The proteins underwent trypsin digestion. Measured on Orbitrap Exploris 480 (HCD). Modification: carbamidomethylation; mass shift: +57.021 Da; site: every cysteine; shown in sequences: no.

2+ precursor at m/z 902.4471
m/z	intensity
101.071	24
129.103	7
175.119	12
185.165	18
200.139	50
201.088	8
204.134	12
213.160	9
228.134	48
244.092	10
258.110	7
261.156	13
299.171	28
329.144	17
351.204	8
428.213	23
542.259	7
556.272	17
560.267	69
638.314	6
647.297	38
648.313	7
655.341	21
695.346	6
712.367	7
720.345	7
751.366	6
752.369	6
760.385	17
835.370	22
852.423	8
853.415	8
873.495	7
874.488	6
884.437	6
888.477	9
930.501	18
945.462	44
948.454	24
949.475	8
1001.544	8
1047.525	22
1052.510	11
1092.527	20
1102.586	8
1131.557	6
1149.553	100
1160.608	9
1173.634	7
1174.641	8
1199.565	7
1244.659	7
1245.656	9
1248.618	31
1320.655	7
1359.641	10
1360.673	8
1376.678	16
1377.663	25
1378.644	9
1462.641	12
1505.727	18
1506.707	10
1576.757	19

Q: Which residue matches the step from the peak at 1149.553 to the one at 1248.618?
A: The residue mass of valine (V) is 99.068, which matches the gap of 99.065.

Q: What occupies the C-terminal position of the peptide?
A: Lysine, symbol K.

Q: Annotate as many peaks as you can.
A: 204.134 (y2 +GK) | 261.156 (y3 +G) | 560.267 (y6 +PSD) | 647.297 (y7 +S) | 760.385 (y8 +L) | 945.462 (y10 +GQ) | 1092.527 (y11 +F) | 1149.553 (y12 +G) | 1248.618 (y13 +V) | 1376.678 (y14 +Q) | 1505.727 (y15 +E) | 1576.757 (y16 +A) | 228.134 (b2 +NI) | 299.171 (b3 +A) | 428.213 (b4 +E) | 556.272 (b5 +Q) | 655.341 (b6 +V) | 712.367 (b7 +G) | 129.103 (y1-18) | 542.259 (y6-18) | 1359.641 (y14-17) | 638.314 (b6-17) | 200.139 (a2) | 201.088 (internal AE) | 258.110 (internal EQ) | 329.144 (internal AEQ) | 101.071 (imm Q)

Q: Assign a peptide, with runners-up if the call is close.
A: NIAEQVGFGQLSPSDGGK (99%)

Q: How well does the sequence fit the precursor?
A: That is an error of -0.1 ppm, since the calculated m/z is 902.4472.

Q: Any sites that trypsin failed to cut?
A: The peptide contains none.

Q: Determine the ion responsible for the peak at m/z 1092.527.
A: Ion: y11. m/z: 1092.527. Corresponds to the last 11 residues (FGQLSPSDGGK), charge 1+.

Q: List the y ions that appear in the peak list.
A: y2, y3, y6, y7, y8, y10, y11, y12, y13, y14, y15 and y16.